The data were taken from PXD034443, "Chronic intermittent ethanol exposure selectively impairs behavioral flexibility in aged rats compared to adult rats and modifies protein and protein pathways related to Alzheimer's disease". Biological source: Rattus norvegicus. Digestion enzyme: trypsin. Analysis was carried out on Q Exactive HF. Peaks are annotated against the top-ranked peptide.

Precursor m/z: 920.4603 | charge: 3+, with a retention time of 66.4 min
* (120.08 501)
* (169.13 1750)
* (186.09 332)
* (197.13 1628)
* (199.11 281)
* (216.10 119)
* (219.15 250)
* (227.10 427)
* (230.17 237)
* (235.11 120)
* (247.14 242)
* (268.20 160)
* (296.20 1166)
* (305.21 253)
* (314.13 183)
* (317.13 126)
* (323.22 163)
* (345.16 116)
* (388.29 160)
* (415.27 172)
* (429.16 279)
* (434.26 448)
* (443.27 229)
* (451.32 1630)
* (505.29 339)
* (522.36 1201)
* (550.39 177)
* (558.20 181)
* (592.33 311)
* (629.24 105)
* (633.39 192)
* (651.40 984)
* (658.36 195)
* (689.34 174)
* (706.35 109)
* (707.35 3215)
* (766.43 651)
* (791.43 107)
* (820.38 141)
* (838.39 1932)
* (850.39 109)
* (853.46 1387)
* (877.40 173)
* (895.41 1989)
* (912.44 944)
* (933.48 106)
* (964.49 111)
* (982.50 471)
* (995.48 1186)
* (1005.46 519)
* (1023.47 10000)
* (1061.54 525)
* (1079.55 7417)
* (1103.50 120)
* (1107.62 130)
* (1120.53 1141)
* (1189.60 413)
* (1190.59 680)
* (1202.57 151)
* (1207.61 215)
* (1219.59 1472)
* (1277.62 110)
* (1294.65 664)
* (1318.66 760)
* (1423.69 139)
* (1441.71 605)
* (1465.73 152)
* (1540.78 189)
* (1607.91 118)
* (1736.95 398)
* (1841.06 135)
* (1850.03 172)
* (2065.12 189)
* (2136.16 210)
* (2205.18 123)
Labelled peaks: 1023.47 is b7, 1079.55 is y7, 707.35 is b4, 895.41 is b6, 838.39 is b5, 169.13 is int. PV-CO, 451.32 is y1, 197.13 is int. PV, 1219.59 is b9, 853.46 is y5, 522.36 is y2, 995.48 is a7, 296.20 is int. PVV, 1120.53 is b8, 651.40 is y3, 1318.66 is b10, 1190.59 is y8-NH3, 1294.65 is y9, 766.43 is y4, 1441.71 is y10, 1061.54 is y7-H2O, 1005.46 is b7-H2O, 120.08 is immonium F, 982.50 is y6, 434.26 is b1, 227.10 is int. PE, 1189.60 is y8-H2O, 505.29 is b2, 186.09 is int. GQ, 592.33 is b3, 199.11 is int. PE-CO, 429.16 is int. PESD, 305.21 is intact tag, 219.15 is int. VF-CO, 247.14 is int. VF, 443.27 is int. PVVF, 1207.61 is y8, 658.36 is int. PVVFSQ, 633.39 is y3-H2O, 1540.78 is y11, 314.13 is int. PES, 558.20 is int. PESDE, 689.34 is b4-H2O, 877.40 is b6-H2O, 1465.73 is b11, 1202.57 is b9-NH3, 820.38 is b5-H2O, 1423.69 is y10-H2O, 317.13 is int. MGQ, 1103.50 is b8-NH3, 235.11 is int. FS, 216.10 is int. SQ, 964.49 is y6-H2O, 1277.62 is y9-NH3, 629.24 is int. PESDEA
First choice: [TMTpro]-EASDMGQPVVFSQPESDEAK[TMTpro]
Confidence: very strong
Mods: a TMTpro tag on the N-terminus and a TMTpro tag on K20; Formula: C106[13C]14H189N25[15N]4O42S; Calculated mass: 2758.3617 Da; Precursor error: -0.9 ppm; Intensity explained: 93%; Bond coverage: 19 of 19; Precursor neutral mass: 2758.359 Da; Residues the ladder does not order: none